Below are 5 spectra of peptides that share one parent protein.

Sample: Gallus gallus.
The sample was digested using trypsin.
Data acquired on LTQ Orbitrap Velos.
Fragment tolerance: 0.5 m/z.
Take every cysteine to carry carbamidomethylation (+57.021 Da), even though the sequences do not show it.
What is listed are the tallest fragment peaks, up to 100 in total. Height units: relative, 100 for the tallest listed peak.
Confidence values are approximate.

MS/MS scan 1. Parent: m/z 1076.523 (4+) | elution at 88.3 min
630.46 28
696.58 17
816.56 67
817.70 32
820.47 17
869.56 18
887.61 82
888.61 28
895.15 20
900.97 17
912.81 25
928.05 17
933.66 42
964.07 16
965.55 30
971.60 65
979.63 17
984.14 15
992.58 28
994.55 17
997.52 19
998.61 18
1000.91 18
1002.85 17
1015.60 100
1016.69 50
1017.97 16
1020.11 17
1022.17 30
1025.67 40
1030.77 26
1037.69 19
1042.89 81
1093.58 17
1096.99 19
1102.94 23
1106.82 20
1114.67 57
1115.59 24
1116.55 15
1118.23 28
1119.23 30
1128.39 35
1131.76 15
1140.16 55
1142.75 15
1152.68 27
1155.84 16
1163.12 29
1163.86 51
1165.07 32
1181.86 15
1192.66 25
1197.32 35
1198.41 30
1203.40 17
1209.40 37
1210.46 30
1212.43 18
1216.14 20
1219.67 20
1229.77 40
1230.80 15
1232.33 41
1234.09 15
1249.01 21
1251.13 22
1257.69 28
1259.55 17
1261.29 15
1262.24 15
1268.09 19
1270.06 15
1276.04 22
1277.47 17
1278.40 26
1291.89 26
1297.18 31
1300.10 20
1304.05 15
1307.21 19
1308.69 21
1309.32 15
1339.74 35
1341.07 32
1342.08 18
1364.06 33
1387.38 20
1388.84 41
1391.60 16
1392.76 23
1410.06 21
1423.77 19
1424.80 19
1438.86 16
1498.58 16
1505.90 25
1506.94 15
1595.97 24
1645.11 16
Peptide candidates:
1) TLSIGHSGPESLEDTVM(+15.99)DYIVRHEDLYDVQASVNEVIR: 99%
Identified fragments: 630.46 (y5), 816.56 (y7), 817.70 (y7+i), 869.56 (y8-18), 887.61 (y8), 888.61 (y8+i), 933.66 (b25^3), 971.60 (b26^3), 979.63 (b10), 1015.60 (y9), 1016.69 (y9+i), 1114.67 (y10), 1115.59 (y10+i), 1128.39 (y19^2), 1209.40 (b22^2), 1229.77 (y11), 1230.80 (y11+i), 1232.33 (y32^3), 1297.18 (y34^3), 1308.69 (b13), 1339.74 (b36^3), 1341.07 (y22^2), 1364.06 (y36^3), 1392.76 (y12), 1423.77 (b14), 1424.80 (b14+i), 1498.58 (y25^2), 1505.90 (y13), 1506.94 (y13+i), 1645.11 (b29^2)

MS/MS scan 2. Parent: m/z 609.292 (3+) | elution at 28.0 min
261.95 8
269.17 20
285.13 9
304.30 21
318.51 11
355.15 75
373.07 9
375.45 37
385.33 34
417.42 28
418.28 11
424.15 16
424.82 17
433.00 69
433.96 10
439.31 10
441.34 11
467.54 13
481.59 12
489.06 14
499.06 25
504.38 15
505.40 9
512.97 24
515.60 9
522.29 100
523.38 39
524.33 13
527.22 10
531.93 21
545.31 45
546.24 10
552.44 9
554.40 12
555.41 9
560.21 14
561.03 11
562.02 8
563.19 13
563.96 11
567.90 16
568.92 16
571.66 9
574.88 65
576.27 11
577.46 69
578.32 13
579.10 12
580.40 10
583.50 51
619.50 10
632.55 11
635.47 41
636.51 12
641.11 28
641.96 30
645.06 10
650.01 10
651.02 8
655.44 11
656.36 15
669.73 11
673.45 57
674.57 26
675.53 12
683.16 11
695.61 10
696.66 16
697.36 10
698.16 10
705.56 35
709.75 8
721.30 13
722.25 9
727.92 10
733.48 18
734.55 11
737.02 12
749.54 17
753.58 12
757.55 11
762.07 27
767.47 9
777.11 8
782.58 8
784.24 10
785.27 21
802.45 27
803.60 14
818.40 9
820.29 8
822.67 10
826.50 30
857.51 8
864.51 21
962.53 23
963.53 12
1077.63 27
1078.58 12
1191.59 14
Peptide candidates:
1) RLDHLNDCEQQIER: 99%
Identified fragments: 261.95 (b4^2), 304.30 (y2), 318.51 (b5^2), 375.45 (b6^2), 385.33 (b3), 417.42 (y3), 418.28 (y3+i), 433.00 (b7^2), 512.97 (b8^2), 522.29 (b4), 523.38 (b4+i), 545.31 (y4), 546.24 (y4+i), 577.46 (b9^2), 635.47 (b5), 636.51 (b5+i), 655.44 (y5-18), 673.45 (y5), 674.57 (y5+i), 705.56 (b11^2), 749.54 (b6), 762.07 (b12^2), 802.45 (y6), 803.60 (y6+i), 826.50 (b13^2 or y13-18^2), 864.51 (b7), 962.53 (y7), 963.53 (y7+i), 1077.63 (y8), 1078.58 (y8+i), 1191.59 (y9)

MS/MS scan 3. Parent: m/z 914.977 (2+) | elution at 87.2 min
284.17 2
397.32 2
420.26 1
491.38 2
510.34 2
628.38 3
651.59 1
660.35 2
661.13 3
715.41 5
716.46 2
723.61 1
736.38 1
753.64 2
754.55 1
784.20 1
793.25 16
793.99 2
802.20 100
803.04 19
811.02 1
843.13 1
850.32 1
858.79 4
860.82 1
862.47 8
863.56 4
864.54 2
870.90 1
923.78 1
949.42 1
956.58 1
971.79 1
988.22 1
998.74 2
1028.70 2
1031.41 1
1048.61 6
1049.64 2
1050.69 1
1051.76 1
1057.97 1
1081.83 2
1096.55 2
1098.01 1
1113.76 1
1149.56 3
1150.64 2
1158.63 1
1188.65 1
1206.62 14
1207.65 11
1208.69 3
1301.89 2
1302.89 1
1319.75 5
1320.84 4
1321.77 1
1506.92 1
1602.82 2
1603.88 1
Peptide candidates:
1) LLPWLGTWFSHATSGR: 99%
Identified fragments: 420.26 (y4), 628.38 (y6), 660.35 (y12^2), 715.41 (y7), 716.46 (y7+i), 793.25 (y14-18^2), 802.20 (y14^2), 858.79 (y15^2), 862.47 (y8), 863.56 (y8+i), 1048.61 (y9), 1049.64 (y9+i), 1149.56 (y10), 1150.64 (y10+i), 1206.62 (y11), 1207.65 (y11+i), 1319.75 (y12)

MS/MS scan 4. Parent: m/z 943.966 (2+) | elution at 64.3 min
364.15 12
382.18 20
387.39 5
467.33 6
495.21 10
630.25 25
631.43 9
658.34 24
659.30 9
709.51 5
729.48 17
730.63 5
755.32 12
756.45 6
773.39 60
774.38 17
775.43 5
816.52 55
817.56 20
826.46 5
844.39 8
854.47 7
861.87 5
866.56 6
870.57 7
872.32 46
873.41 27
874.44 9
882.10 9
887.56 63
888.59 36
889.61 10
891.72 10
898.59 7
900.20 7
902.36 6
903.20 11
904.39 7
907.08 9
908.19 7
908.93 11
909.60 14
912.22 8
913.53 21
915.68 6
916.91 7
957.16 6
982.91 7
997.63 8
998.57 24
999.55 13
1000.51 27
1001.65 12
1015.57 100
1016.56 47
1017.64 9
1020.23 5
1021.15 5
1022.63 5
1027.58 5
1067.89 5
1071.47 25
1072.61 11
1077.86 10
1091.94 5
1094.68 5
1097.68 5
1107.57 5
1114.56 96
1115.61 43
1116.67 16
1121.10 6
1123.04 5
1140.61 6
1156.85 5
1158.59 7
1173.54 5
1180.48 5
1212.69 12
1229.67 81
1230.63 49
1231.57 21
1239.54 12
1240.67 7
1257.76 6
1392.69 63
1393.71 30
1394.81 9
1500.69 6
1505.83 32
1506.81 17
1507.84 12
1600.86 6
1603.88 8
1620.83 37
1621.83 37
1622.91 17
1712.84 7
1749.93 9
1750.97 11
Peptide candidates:
1) HEDLYDVQASVNEVIR: 99%
Identified fragments: 364.15 (b3-18), 382.18 (b3), 387.39 (y3), 467.33 (a4), 495.21 (b4), 630.25 (y5 or a5), 658.34 (b5), 659.30 (b5+i), 729.48 (y6), 730.63 (y6+i), 755.32 (b6-18), 756.45 (b6-18+i), 773.39 (b6), 774.38 (b6+i), 816.52 (y7), 817.56 (y7+i), 844.39 (a7), 854.47 (b7-18), 870.57 (y8-17), 872.32 (b7), 873.41 (b7+i), 887.56 (y8), 888.59 (y8+i), 997.63 (y9-18), 998.57 (y9-17), 999.55 (y9-17+i), 1000.51 (b8), 1001.65 (b8+i), 1015.57 (y9), 1016.56 (y9+i), 1071.47 (b9), 1072.61 (b9+i), 1097.68 (y10-17), 1114.56 (y10), 1115.61 (y10+i), 1140.61 (b10-18), 1158.59 (b10), 1212.69 (y11-17), 1229.67 (y11), 1230.63 (y11+i), 1239.54 (b11-18), 1392.69 (y12), 1393.71 (y12+i), 1500.69 (b13), 1505.83 (y13), 1506.81 (y13+i), 1603.88 (y14-17), 1620.83 (y14), 1621.83 (y14+i), 1712.84 (b15), 1749.93 (y15), 1750.97 (y15+i)

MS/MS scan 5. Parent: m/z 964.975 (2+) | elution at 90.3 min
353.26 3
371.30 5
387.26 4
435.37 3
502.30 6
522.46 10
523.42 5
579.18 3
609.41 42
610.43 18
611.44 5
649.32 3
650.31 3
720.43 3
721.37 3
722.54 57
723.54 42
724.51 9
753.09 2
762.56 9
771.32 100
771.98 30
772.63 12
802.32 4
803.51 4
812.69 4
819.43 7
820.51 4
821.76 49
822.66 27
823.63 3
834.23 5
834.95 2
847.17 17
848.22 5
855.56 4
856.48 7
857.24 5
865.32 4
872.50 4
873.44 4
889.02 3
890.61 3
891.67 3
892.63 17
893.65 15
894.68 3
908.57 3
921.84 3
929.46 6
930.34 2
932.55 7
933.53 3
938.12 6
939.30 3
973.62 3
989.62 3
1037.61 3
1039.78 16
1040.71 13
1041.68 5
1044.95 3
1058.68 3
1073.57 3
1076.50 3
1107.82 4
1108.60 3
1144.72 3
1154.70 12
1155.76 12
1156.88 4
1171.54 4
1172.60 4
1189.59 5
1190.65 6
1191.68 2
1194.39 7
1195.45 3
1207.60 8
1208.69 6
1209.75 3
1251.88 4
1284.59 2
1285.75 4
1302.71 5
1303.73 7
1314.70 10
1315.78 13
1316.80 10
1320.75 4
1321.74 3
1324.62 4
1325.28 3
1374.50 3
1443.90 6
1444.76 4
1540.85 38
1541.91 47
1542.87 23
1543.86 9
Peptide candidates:
1) ISSTPECDFAVISSFIR: 99%
Identified fragments: 371.30 (b4-18), 435.37 (y3), 522.46 (y4), 609.41 (y5), 610.43 (y5+i), 722.54 (y6), 771.32 (y13^2), 821.76 (y14^2 or y7), 872.50 (b8-18), 892.63 (y8), 908.57 (y16^2), 1037.61 (b9), 1039.78 (y9), 1040.71 (y9+i), 1108.60 (b10), 1154.70 (y10), 1189.59 (b11-18), 1207.60 (b11), 1208.69 (b11+i), 1302.71 (b12-18), 1314.70 (y11), 1320.75 (b12), 1321.74 (b12+i), 1540.85 (y13)

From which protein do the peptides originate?
Mitochondria-eating protein (SPATA18, E1BW58).

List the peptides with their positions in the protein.
LLPWLGTWFSHATSGR (78-93), RLDHLNDCEQQIER (189-202), TLSIGHSGPESLEDTVMDYIVRHEDLYDVQASVNEVIR (319-356), HEDLYDVQASVNEVIR (341-356), ISSTPECDFAVISSFIR (364-380).

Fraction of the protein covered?
A total of 85 of 479 residues (18%).